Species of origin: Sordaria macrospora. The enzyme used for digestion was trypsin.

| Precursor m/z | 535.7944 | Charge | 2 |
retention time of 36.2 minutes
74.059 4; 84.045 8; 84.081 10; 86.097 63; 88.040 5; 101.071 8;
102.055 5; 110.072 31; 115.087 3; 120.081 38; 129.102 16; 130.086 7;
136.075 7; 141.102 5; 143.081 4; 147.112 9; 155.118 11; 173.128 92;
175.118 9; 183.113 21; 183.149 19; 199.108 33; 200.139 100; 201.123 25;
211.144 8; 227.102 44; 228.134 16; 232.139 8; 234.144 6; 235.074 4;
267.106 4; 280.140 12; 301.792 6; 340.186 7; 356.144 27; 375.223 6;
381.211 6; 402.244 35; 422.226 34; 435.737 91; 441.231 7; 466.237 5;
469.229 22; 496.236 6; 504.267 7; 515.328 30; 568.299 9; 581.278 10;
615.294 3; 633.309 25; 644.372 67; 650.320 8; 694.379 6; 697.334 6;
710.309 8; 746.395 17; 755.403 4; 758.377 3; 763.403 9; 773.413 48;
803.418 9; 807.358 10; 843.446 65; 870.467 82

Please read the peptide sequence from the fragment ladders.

Taking the precursor at m/z 535.7944 with its charge of 2+, we get a neutral mass of 1069.574 Da.

The y ladder begins at 19.018 (water plus a proton) and is read from the C-terminus:
y1 175.118: +156.100 = R
y2 232.139: +57.021 = G
y4 402.244: +170.105 = possibly A + V, or G + L/I (order not shown)
y5 515.328: +113.084 = L/I
y6 644.372: +129.044 = E
y7 773.413: +129.041 = E
y8 870.467: +97.054 = P
From: last y ion; to: whole peptide (MH+); difference: 200.11 = possibly L/I + S, or T + V (order not shown)

Reading, N- to C-terminus: (200.11 Da)PEEL(170.105 Da)GR (unresolved stretches are given as masses). L = Leu or Ile.

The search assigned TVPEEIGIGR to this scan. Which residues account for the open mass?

TV accounts for the 200.11 gap (calc. 200.116).
GI accounts for the 170.105 gap (calc. 170.106).
Peptide mass: 1069.577 Da (calculated).

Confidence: secure
Interpreted peaks:
175.118  y1
232.139  y2
402.244  y4
515.328  y5
644.372  y6
773.413  y7
870.467  y8
435.737  y8 2+
201.123  b2
755.403  y7-H2O
183.113  b2-H2O
74.059  a1
173.128  a2
199.108  int. PE-CO
227.102  int. PE
356.144  int. PEE
469.229  int. PEEI
84.045  Imm-E-H2O
86.097  Imm-L/I
102.055  Imm-E
Likely co-fragmented peptide: NLPIEEVEK, charge 2, m/z 535.79; its peaks: y1 147.112, b2 228.134, y3 375.223, y4 504.267, y5 633.309, y6 746.395, y7 843.446